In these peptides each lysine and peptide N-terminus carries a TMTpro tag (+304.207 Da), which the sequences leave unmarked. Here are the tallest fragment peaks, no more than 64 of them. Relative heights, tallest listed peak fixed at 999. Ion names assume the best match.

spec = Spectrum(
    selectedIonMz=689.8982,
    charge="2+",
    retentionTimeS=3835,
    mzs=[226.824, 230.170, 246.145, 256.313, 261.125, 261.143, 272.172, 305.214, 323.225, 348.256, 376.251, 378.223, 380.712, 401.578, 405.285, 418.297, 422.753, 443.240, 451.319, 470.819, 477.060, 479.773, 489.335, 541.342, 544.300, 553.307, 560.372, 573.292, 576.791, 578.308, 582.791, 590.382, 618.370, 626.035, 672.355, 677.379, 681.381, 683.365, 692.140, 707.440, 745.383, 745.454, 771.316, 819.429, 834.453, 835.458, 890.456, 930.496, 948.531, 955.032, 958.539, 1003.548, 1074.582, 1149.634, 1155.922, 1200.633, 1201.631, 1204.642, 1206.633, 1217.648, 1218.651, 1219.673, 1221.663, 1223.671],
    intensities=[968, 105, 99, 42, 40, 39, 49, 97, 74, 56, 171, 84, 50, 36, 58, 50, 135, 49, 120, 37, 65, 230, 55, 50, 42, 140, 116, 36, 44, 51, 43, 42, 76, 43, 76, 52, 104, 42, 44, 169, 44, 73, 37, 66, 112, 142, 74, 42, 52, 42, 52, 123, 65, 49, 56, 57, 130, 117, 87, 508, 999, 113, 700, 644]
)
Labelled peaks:
m/z 672.355: y5
m/z 819.429: y6
m/z 890.456: y7
m/z 1003.548: y8
m/z 376.251: b1
m/z 489.335: b2
m/z 560.372: b3
m/z 707.440: b4
m/z 422.753: b5(2+)
m/z 958.539: b6
m/z 479.773: b6(2+)
m/z 553.307: b7(2+)
m/z 544.300: b7-18(2+)
m/z 348.256: a1
m/z 681.381: parent-17(2+)
m/z 305.214: whole tag
Hits:
* ALAFHNFVR (99%)
Modified residues: only the fixed ones; Formula: C59[13C]7H100N16[15N]2O14; Theoretical neutral mass: 1377.7842 Da; From protein: Cysteine--tRNA ligase (cysS, Q6MKR7); Neutral mass: 1377.782 Da; Order not fixed by the main ion series: V8-R9

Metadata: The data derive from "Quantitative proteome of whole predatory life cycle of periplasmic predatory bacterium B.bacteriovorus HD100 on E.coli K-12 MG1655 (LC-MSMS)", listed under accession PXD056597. Sample organism: Bdellovibrio bacteriovorus HD100. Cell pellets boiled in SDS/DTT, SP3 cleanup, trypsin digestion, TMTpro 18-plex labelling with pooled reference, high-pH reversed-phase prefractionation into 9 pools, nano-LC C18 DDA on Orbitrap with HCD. Sample details: strain: HD100 and K-12 MG1655; material: cell pellet; genotype: wild type; medium: Ca/HEPES buffer. Digest: trypsin. What were the spectra measured on? Orbitrap Fusion Lumos.